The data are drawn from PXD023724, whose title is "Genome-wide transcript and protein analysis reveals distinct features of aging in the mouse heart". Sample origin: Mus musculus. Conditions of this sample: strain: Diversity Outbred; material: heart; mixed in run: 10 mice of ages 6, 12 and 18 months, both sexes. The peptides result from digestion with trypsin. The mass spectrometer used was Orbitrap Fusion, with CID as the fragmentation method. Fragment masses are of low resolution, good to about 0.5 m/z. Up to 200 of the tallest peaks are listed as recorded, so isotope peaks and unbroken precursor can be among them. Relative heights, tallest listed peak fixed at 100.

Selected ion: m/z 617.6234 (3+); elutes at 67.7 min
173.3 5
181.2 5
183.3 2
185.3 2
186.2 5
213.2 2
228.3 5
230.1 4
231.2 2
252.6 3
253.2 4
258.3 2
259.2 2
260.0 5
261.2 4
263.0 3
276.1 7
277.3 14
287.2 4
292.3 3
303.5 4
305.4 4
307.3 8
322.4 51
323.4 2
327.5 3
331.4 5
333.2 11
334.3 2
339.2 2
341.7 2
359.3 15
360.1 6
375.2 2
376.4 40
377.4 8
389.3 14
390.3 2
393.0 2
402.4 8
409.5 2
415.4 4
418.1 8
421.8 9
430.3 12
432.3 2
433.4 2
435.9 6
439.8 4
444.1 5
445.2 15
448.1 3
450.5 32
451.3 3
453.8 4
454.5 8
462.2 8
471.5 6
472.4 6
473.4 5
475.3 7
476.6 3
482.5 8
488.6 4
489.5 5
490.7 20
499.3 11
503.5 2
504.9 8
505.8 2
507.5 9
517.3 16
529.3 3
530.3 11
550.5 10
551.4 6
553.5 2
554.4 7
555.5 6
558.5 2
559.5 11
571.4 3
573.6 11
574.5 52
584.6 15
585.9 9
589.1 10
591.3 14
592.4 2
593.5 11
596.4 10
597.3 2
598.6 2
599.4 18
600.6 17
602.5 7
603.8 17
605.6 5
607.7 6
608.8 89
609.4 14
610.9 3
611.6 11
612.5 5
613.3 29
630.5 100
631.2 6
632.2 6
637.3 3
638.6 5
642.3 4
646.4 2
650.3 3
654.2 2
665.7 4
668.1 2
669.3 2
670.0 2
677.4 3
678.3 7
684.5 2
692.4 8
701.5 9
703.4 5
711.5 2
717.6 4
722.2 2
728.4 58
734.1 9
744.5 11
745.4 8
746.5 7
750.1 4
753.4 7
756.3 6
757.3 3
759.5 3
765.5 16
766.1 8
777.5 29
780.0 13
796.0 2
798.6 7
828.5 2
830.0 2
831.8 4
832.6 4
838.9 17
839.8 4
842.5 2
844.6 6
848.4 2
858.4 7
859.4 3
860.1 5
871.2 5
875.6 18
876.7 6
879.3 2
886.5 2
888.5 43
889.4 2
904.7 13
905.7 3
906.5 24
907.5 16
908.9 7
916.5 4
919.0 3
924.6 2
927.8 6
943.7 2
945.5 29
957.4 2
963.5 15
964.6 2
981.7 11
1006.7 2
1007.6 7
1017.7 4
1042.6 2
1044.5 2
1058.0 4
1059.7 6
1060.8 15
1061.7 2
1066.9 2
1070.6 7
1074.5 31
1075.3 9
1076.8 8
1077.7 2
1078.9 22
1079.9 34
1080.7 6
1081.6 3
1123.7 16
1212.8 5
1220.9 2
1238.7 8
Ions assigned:
322.4 → y2 +FR
450.5 → y3 +Q
613.3 → y4 +Y
728.4 → y5 +D
888.5 → y6 +C[Carbamidomethyl]
945.5 → y7 +G
1074.5 → y8 +E
430.3 → b2 +[TMT6plex]-VT
517.3 → b3 +S
630.5 → b4 +L
777.5 → b5 +M[Oxidation]
906.5 → b6 +E
963.5 → b7 +G
482.5 → b7^2
1123.7 → b8 +C[Carbamidomethyl]
701.5 → b10^2 +DY
765.5 → b11^2 +Q
838.9 → b12^2 +F
759.5 → b5-18
402.4 → a2
889.4 → y6 13C
907.5 → b6 13C
964.6 → b7 13C
1075.3 → y8 13C
Possible peptides:
1. [TMT6plex]-VTSLM[Oxidation]EGC[Carbamidomethyl]DYQFR (prob. 0.99)
Explained intensity: 32%
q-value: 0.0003
Protein: Titin (Ttn, A2ASS6)
Location: 31091-31103
Taxon: Mus musculus